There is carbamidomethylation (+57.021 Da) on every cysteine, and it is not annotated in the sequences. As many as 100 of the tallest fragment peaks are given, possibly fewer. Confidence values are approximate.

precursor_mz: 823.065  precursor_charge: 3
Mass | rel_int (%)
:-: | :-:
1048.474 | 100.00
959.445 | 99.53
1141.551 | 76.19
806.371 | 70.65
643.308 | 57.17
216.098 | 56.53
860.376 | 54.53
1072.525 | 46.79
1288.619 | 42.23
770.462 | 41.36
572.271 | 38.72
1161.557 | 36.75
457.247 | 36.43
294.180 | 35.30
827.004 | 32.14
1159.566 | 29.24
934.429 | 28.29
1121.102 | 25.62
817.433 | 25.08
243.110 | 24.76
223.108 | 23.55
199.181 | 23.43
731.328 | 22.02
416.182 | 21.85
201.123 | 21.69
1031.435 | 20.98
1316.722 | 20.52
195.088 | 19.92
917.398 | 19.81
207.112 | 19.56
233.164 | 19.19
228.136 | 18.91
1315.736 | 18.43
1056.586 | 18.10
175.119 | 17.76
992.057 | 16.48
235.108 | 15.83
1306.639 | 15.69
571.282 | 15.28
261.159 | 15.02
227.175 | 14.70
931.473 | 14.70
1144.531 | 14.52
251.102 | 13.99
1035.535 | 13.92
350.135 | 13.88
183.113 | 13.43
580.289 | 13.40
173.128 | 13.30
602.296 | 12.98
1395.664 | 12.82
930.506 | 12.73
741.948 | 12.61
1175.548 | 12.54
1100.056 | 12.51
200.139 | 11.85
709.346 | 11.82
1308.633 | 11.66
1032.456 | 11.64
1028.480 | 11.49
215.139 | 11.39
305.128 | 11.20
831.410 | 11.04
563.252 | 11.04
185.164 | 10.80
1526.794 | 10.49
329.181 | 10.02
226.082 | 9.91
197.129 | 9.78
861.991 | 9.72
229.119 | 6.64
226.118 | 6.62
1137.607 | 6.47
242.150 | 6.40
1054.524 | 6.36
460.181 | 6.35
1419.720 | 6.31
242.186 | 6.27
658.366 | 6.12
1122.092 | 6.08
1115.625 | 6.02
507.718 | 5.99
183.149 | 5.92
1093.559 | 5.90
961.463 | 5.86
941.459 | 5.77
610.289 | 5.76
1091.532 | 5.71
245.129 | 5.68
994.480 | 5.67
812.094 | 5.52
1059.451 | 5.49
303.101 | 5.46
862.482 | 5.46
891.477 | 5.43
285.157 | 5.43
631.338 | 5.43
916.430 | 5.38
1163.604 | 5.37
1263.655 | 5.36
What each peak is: 173.128: int LS-CO, 183.113: int LS-H2O, 197.129: int LT-H2O, 200.139: int LN-CO, 201.123: int LS, 207.112: int SF-CO, 215.139: int LT, 223.108: a2+, 228.136: int LN, 229.119: int EV, 233.164: int FL-CO, 235.108: int SF, 243.110: int NQ, 251.102: b2+, 261.159: int FL, 294.180: y2+, 350.135: int YAD, 457.247: y3+, 571.282: b10-H2O++, 572.271: y4+, 580.289: b10++, 602.296: b5+, 643.308: y5+, 731.328: b6+, 806.371: y6+, 831.410: b14++, 860.376: b7+, 916.430: y7-H2O+, 917.398: y7-NH3+, 934.429: y7+, 959.445: b8+, 1031.435: y8-NH3+, 1048.474: y8+, 1054.524: b9-H2O+, 1072.525: b9+, 1141.551: b10-H2O+, 1144.531: y9-NH3+, 1159.566: b10+, 1161.557: y9+, 1288.619: b11-H2O+, 1306.639: b11+, 1308.633: y10+, 1395.664: y11+, 1419.720: b12+
Interpretation: SYLTHEEVLSFLNQYADYFK
ID confidence: 99%
Modified residues: none | Calculated monoisotopic mass: 2466.1743 Da | Organism: Psylliodes chrysocephalus

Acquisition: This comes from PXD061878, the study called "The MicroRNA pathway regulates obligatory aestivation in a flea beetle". Biological source: Psylliodes chrysocephalus. The digesting enzyme was trypsin. Instrument used: Q Exactive. Fragmentation used: HCD.